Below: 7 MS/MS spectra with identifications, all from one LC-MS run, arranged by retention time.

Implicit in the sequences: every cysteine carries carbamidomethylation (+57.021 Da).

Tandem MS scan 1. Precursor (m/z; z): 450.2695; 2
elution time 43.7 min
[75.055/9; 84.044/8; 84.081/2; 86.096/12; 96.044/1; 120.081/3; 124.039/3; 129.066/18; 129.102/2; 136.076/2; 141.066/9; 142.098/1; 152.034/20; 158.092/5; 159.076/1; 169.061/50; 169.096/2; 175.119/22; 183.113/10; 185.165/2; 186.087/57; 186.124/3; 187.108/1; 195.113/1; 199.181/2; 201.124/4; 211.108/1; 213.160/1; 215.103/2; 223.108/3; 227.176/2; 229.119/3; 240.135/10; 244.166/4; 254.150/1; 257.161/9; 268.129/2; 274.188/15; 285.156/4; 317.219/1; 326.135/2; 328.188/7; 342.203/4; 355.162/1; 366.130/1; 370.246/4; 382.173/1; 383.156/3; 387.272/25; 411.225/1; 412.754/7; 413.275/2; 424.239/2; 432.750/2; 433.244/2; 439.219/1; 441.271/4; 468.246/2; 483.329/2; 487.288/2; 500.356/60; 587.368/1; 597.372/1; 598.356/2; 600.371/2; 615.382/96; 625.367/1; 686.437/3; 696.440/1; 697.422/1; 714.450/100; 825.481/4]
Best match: GQVDLIVR [very strong, 99%]
Mods: none | Matched intensity: 80% | Source protein: Outer envelope protein 80 (KIW84_057916, A0A9D4X4X6)
Peaks accounted for:
84.04  Imm-Q-17
86.10  Imm-L/I
158.09  a(2)
169.06  b(2)-17
175.12  y(1)
185.17  int(IV-28)
186.09  b(2)
187.11  int(VD-28)
199.18  int(LI-28)
201.12  int(DL-28)
213.16  int(IV)
215.10  int(VD)
227.18  int(LI)
229.12  int(DL)
257.16  a(3)
268.13  b(3)-17
274.19  y(2)
285.16  b(3)
328.19  int(VDL)
342.20  int(DLI)
370.25  y(3)-17
382.17  b(4)-18
383.16  b(4)-17
387.27  y(3)
412.75  y(7)-18^2
441.27  int(VDLI)
483.33  y(4)-17
500.36  y(4)
597.37  y(5)-18
598.36  y(5)-17
615.38  y(5)
696.44  y(6)-18
697.42  y(6)-17
714.45  y(6)
825.48  y(7)-17

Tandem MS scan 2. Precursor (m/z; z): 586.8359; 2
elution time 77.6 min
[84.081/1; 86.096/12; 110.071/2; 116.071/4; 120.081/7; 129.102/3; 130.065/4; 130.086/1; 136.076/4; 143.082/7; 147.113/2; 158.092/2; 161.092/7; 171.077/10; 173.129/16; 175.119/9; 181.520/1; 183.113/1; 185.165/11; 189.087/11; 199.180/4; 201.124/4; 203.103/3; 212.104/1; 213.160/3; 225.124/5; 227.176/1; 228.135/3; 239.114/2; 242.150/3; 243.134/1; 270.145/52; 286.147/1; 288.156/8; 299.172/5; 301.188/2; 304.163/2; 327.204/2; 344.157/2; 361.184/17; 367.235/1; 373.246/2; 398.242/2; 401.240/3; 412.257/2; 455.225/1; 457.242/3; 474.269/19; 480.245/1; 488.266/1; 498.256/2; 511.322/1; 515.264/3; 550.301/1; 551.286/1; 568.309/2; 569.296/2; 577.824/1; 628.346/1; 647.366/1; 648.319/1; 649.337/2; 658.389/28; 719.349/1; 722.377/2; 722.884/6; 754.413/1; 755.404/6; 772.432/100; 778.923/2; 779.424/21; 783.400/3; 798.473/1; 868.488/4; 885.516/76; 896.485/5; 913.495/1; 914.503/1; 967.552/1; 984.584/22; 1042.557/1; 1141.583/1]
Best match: STVINALLGER [very strong, 99%]
Mods: none | Matched intensity: 79% | Source protein: G domain-containing protein (KIW84_061688, A0A9D5A791)
Peaks accounted for:
86.10  Imm-L/I
158.09  y(1)-17
161.09  a(2)
171.08  b(2)-18
173.13  int(TV-28)
175.12  y(1)
183.11  int(TV-18)
185.17  int(VI-28)
189.09  b(2)
199.18  int(LL-28)
201.12  int(TV)
213.16  int(VI)
227.18  int(LL)
228.14  int(IN)
270.15  b(3)-18
288.16  b(3)
299.17  int(INA)
304.16  y(2)
327.20  int(VIN)
344.16  y(3)-17
361.18  y(3)
373.25  a(4)
398.24  int(VINA)
401.24  b(4)
412.26  int(INAL)
457.24  y(4)-17
474.27  y(4)
498.26  b(5)-17
568.31  b(6)-18
569.30  b(6)-17
658.39  y(6)
755.40  y(7)-17
772.43  y(7)
868.49  y(8)-17
885.52  y(8)
967.55  y(9)-17
984.58  y(9)

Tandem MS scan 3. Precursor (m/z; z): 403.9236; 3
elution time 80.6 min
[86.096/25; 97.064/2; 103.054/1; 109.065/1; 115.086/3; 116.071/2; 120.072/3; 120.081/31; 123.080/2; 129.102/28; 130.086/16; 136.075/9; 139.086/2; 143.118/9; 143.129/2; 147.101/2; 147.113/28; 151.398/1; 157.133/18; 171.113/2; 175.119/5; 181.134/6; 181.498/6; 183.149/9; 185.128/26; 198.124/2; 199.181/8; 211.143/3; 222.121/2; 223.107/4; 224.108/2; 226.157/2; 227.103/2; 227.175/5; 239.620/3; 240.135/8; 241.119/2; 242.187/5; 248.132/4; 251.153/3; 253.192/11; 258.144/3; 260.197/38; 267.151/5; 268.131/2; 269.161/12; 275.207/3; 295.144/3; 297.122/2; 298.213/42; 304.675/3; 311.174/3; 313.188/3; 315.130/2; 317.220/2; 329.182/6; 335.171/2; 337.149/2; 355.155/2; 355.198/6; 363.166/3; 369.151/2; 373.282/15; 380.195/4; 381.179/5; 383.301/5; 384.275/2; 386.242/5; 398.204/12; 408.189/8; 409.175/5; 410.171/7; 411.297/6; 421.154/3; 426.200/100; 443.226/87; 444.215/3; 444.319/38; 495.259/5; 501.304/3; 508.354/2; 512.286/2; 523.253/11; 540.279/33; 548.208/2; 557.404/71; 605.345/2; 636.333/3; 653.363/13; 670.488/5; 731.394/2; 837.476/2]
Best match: KEANPLLALLK [very strong, 99%]
Mods: none | Matched intensity: 73%
Peaks accounted for:
86.10  Imm-L/I
129.10  y(1)-18
130.09  y(1)-17
147.11  y(1)
157.13  int(LA-28)
183.15  int(PL-28)
185.13  int(LA)
199.18  int(LL-28)
211.14  int(PL)
227.18  int(LL)
240.14  b(2)-18
241.12  b(2)-17
242.19  y(2)-18
258.14  b(2)
260.20  y(2)
297.12  int(EAN-18)
298.21  int(LLA)
311.17  b(3)-18
315.13  int(EAN)
329.18  b(3)
373.28  y(3)
384.28  y(7)^2
411.30  int(LLAL)
426.20  b(4)-17
443.23  b(4)
444.32  y(4)
508.35  int(PLLAL)
512.29  a(5)
523.25  b(5)-17
540.28  b(5)
557.40  y(5)
636.33  b(6)-17
653.36  b(6)
670.49  y(6)

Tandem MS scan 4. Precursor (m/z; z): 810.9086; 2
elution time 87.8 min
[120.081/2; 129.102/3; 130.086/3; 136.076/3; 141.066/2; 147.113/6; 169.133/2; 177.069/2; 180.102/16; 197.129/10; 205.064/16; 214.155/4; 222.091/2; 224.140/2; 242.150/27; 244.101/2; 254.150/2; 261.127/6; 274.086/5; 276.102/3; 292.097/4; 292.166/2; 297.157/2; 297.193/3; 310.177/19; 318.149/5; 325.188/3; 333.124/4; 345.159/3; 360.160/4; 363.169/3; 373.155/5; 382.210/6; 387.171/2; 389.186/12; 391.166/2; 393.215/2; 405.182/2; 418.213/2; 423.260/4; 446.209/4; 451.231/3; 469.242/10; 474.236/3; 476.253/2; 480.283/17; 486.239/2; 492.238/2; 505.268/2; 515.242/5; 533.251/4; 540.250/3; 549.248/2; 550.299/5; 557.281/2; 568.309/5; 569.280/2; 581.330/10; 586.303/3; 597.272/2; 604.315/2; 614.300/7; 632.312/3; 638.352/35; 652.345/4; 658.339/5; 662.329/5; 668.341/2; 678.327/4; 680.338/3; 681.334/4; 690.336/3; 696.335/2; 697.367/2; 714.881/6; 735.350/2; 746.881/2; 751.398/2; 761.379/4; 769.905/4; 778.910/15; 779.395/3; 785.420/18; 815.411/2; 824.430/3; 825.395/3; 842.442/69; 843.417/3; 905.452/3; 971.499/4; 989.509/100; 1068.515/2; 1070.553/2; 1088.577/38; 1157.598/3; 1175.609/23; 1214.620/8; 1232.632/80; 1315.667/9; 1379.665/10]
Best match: GALM[+15.9949]GSVFGFGTGLYK [very strong, 99%]
Mods: oxidation on M4 | Matched intensity: 81% | Source protein: Uncharacterized protein (KIW84_020287, A0A9D4Y4L1)
Peaks accounted for:
120.08  Imm-F
129.10  y(1)-18
130.09  y(1)-17
136.08  Imm-Y
147.11  y(1)
177.07  int(M[+15.9949]G-28)
205.06  int(M[+15.9949]G)
214.16  a(3)
224.14  b(3)-18
242.15  b(3)
261.13  int(LM[+15.9949])
274.09  int(M[+15.9949]GS-18)
292.10  int(M[+15.9949]GS)
292.17  y(2)-18
310.18  y(2)
318.15  int(LM[+15.9949]G)
325.19  b(4)-64
363.17  int(GFGT)
382.21  b(5)-64
389.19  b(4)
391.17  int(M[+15.9949]GSV)
405.18  int(LM[+15.9949]GS)
418.21  a(5)
423.26  y(3)
446.21  b(5)
451.23  int(VFGF)
469.24  b(6)-64
480.28  y(4)
568.31  b(7)-64
581.33  y(5)
604.32  a(7)
614.30  b(7)-18
632.31  b(7)
638.35  y(6)
658.34  y(13)-64^2
681.33  y(13)-18^2
690.34  y(13)^2
714.88  y(14)-64^2
746.88  y(14)^2
778.91  p-64^2
785.42  y(7)
824.43  y(8)-18
842.44  y(8)
971.50  y(9)-18
989.51  y(9)
1088.58  y(10)
1157.60  y(11)-18
1175.61  y(11)
1214.62  y(12)-18
1232.63  y(12)
1315.67  y(13)-64
1379.67  y(13)

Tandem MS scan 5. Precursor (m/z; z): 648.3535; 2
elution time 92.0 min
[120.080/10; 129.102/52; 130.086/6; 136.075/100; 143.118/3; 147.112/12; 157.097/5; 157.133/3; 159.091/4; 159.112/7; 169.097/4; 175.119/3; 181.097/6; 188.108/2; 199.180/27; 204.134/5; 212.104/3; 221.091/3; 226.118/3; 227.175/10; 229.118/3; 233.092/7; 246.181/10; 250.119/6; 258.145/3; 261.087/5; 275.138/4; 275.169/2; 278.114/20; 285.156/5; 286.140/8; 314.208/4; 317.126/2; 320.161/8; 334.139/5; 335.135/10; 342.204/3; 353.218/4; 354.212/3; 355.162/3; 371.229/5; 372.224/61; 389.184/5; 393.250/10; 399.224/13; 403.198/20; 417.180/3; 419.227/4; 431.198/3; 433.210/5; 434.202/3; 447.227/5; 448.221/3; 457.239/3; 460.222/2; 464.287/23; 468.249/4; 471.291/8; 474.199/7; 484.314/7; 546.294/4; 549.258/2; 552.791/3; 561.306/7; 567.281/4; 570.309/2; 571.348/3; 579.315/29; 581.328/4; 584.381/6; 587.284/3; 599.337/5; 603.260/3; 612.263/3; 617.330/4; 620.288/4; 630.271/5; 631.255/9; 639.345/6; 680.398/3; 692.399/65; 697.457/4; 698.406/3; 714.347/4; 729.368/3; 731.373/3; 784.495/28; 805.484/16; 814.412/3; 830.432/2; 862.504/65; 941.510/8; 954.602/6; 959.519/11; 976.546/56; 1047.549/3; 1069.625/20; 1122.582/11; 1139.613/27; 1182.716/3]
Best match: GVYNGLLDAFVK [very strong, 99%]
Mods: none | Matched intensity: 60% | Source protein: Adenine nucleotide transporter bt1 (KIW84_051024, A0A9D4WKY1)
Peaks accounted for:
120.08  Imm-F
129.10  a(2)
130.09  y(1)-17
136.08  Imm-Y
147.11  y(1)
157.10  b(2)
229.12  int(LD)
246.18  y(2)
250.12  int(YN-28)
278.11  int(YN)
285.16  int(NGL)
320.16  b(3)
334.14  int(DAF)
335.14  int(YNG)
393.25  y(3)
417.18  b(4)-17
433.21  int(DAFV)
434.20  b(4)
447.23  int(LDAF)
448.22  int(YNGL)
464.29  y(4)
474.20  b(5)-17
561.31  y(5)-18
570.31  y(10)^2
579.32  y(5)
587.28  b(6)-17
639.35  p-18^2
692.40  y(6)
805.48  y(7)
814.41  b(8)-18
862.50  y(8)
959.52  y(9)-17
976.55  y(9)
1122.58  y(10)-17
1139.61  y(10)
Further peaks fit a co-eluting peptide: ILDGISLLVPAGK/2 at m/z 648.40, with y(2) 204.13, b(2) 227.18, y(3) 275.17, b(3) 342.20, y(4) 372.22, b(4) 399.22, y(5) 471.29, y(6) 584.38, b(6) 599.34, y(7) 697.46, y(8) 784.50, y(10) 954.60, y(11) 1069.63, y(12) 1182.72

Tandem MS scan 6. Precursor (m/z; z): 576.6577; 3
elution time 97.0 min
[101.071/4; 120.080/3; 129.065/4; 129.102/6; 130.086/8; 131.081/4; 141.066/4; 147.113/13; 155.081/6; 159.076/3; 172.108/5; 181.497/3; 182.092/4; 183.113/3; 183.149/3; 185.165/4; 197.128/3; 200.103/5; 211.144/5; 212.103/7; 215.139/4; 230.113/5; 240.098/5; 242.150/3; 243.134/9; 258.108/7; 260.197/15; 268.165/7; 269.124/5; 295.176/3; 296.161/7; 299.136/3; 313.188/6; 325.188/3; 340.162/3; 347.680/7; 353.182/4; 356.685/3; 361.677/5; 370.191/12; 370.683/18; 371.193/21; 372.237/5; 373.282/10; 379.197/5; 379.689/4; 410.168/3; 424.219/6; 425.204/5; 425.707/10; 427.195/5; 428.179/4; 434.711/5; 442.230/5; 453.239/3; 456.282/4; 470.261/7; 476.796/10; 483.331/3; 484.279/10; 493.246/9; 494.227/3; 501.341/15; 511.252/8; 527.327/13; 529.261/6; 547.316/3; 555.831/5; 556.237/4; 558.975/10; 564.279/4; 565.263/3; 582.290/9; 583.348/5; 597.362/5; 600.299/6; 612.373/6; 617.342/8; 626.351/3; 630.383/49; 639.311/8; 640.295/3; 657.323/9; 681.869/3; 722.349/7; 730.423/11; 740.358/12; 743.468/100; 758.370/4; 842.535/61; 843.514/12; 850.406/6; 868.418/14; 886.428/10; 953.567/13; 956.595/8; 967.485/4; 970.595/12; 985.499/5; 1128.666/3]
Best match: QAIESAGTQVLEQILK [very strong, 99%]
Mods: none | Matched intensity: 69% | Source protein: Uncharacterized protein (KIW84_062968, A0A9D4W8E9)
Peaks accounted for:
101.07  a(1)
129.07  int(AG)
129.10  y(1)-18
130.09  y(1)-17
131.08  int(SA-28)
141.07  int(SA-18)
147.11  y(1)
159.08  int(SA)
172.11  a(2)
182.09  b(2)-18
200.10  b(2)
212.10  int(TQ-18)
215.14  int(IE-28)
230.11  int(TQ)
240.10  int(EQ-18)
242.15  int(QI)
243.13  int(IE)
258.11  int(EQ)
260.20  y(2)
295.18  b(3)-18
296.16  b(3)-17
313.19  b(3)
353.18  int(LEQ-18)
371.19  int(LEQ)
372.24  y(6)^2
373.28  y(3)
424.22  b(4)-18
425.20  b(4)-17
442.23  b(4)
470.26  int(QVLE)
476.80  y(8)-18^2
483.33  y(4)-18
484.28  int(LEQI)
501.34  y(4)
511.25  b(5)-18
529.26  b(5)
555.83  y(10)-18^2
582.29  b(6)-18
600.30  b(6)
612.37  y(5)-18
630.38  y(5)
639.31  b(7)-18
640.30  b(7)-17
657.32  b(7)
740.36  b(8)-18
743.47  y(6)
758.37  b(8)
842.54  y(7)
868.42  b(9)-18
886.43  b(9)
953.57  y(8)-17
967.49  b(10)-18
970.60  y(8)
985.50  b(10)
1128.67  y(10)
Further peaks fit a co-eluting peptide: VPLILGIWGGK/2 at m/z 576.86, with b(2) 197.13, y(6) 617.34, y(7) 730.42, y(8) 843.51, y(9) 956.60

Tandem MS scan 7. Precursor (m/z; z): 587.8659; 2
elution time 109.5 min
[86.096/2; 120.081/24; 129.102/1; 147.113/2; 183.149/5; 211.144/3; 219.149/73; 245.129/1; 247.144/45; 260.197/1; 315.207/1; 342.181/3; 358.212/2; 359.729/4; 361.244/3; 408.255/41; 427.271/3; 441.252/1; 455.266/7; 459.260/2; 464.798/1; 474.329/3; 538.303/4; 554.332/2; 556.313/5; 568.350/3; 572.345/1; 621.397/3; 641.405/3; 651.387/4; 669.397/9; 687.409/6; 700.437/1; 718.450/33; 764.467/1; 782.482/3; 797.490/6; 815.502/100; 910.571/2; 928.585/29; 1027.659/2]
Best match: FVLPPFLTLK [very strong, 99%]
Mods: none | Matched intensity: 94% | Source protein: (S)-2-hydroxy-acid oxidase (KIW84_010118, A0A9D5B9C1)
Peaks accounted for:
86.10  Imm-L/I
120.08  Imm-F
129.10  y(1)-18
147.11  y(1)
183.15  int(LP-28)
211.14  int(LP)
219.15  a(2)
245.13  int(PF)
247.14  b(2)
260.20  y(2)
342.18  int(PPF)
358.21  int(PFL)
359.73  y(6)^2
361.24  y(3)
408.26  y(7)^2
455.27  int(LPPF)
459.26  int(PFLT)
464.80  y(8)^2
474.33  y(4)
554.33  b(5)
556.31  int(PPFLT)
572.35  int(PFLTL)
621.40  y(5)
669.40  int(PPFLTL)
700.44  y(6)-18
718.45  y(6)
797.49  y(7)-18
815.50  y(7)
910.57  y(8)-18
928.59  y(8)
1027.66  y(9)

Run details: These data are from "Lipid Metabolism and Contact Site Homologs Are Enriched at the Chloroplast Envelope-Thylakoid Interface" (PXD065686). Sampled organism(s): Lathyrus oleraceus. Pea chloroplasts were lysed, and membranes were separated on discontinuous then continuous sucrose gradients. Fractions were TCA-precipitated, gel-loaded and digested in-gel with trypsin. Peptides were run by nano-LC-MS/MS on a CSH C18 column with an Orbitrap Eclipse and searched with Mascot. Sample details: material: chloroplast membrane fraction; extract: sucrose gradient membrane fraction, in-gel tryptic digest. Digestion of the proteins employed trypsin. The spectra were recorded on Orbitrap Eclipse.